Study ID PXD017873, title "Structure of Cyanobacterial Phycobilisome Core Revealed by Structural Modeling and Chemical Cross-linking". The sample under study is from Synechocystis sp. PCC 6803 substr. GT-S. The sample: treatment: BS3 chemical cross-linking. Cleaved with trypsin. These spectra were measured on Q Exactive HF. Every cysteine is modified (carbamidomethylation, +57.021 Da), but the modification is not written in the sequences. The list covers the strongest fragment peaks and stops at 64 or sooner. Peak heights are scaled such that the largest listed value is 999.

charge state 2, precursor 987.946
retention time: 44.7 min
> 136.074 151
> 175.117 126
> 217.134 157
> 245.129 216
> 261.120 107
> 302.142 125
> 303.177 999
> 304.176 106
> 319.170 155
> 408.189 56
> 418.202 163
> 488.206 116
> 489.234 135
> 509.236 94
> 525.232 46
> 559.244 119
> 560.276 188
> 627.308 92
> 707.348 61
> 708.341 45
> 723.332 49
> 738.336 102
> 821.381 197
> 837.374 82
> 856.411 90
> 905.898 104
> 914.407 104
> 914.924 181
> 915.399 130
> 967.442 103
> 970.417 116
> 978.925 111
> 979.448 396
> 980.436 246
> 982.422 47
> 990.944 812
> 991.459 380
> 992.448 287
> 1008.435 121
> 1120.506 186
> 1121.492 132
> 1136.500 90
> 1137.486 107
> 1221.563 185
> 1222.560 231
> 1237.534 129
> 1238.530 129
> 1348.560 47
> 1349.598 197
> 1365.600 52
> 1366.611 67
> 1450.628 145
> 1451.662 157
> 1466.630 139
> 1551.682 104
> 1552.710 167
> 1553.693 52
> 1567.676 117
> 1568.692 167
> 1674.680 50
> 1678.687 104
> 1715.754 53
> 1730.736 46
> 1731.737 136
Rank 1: unassigned
Observed mass: 1973.877 Da